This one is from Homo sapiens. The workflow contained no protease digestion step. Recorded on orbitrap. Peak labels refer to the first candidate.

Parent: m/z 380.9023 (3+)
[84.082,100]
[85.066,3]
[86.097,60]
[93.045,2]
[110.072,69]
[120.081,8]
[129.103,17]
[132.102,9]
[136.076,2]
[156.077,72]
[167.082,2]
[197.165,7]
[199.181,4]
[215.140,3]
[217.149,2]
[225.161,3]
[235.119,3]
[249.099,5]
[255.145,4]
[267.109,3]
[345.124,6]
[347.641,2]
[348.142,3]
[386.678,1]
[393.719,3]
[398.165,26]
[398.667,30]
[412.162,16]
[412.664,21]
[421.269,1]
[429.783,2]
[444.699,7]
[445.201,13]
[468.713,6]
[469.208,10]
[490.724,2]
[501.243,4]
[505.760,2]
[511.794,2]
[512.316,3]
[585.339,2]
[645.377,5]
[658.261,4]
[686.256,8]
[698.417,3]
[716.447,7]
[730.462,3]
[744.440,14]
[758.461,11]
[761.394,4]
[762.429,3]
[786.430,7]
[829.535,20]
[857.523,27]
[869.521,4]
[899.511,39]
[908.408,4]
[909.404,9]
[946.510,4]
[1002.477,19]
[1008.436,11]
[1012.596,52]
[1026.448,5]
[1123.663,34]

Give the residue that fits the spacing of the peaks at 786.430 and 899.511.
The match is leucine or isoleucine (L/I): gap 113.081, residue mass 113.084.

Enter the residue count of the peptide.
9 amino acid residues.

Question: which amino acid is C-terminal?
Histidine [H].

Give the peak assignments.
84.082 -> imm(K-NH3) | 156.077 -> y1 | 110.072 -> imm(H) | 86.097 -> imm(L/I) | 1012.596 -> y8 | 899.511 -> y7 | 120.081 -> imm(F) | 786.430 -> y6 | 869.521 -> b7-NH3 | 255.145 -> y2 | 225.161 -> b2-NH3 | 393.719 -> y6²⁺

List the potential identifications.
KLLERVFVH (99%)

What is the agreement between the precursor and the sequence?
The mass error is +3.1 ppm, as the calculated m/z is 380.9011.

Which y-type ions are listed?
y1, y2, y6, y7 and y8.

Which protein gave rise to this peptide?
Retinaldehyde-binding protein 1 (RLBP1, P12271), residues 261 to 269.

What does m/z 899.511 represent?
Ion y7 is the peak at m/z 899.511: the last 7 residues (LERVFVH), charge 1+.